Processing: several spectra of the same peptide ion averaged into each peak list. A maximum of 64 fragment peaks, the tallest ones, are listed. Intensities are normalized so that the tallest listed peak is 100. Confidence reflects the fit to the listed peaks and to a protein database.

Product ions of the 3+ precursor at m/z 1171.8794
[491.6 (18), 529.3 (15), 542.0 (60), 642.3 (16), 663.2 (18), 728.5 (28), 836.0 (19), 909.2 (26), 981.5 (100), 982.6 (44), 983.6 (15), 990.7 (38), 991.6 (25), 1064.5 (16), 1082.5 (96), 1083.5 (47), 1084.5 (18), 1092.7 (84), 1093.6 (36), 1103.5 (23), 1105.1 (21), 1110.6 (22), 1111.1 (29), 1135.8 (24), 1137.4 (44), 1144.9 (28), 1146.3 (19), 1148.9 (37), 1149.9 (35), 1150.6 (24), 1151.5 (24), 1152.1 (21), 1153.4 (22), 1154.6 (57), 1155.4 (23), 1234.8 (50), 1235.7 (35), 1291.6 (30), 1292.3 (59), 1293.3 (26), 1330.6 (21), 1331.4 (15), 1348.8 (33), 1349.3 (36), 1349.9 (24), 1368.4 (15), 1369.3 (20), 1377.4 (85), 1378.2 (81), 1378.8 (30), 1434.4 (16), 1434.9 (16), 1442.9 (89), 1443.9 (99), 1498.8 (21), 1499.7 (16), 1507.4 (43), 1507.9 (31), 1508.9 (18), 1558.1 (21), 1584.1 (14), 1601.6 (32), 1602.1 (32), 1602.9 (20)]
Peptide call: ALQSTEMGNNGNLGFYFDVMEITPEIIGC[+57.0215]HR
Confidence in the match: very high
Monoisotopic mass: 3512.6163 Da | Backbone bonds with an ion: 18 of 30
Assignments:
981.5: y8
1082.5: y9
1442.9: y25²⁺
1377.4: y24²⁺
1092.7: y18²⁺
542.0: y9²⁺
1234.8: y21²⁺
1083.5: y9+i
982.6: y8+i
1507.4: y26²⁺
990.7: y16²⁺
1348.8: y23²⁺
1602.1: b29²⁺
1291.6: y22²⁺
728.5: y12²⁺
909.2: y15²⁺
1103.5: b11
1110.6: y29³⁺
1558.1: y27²⁺
1330.6: b13
491.6: y8²⁺
1064.5: y9-H2O or y17²⁺
642.3: y5
529.3: y4
1331.4: b13+i

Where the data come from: The sample analysed here came from Rattus norvegicus. Ion dissociation was performed by CID. Low-resolution MS/MS; allow 0.5 m/z on fragment masses.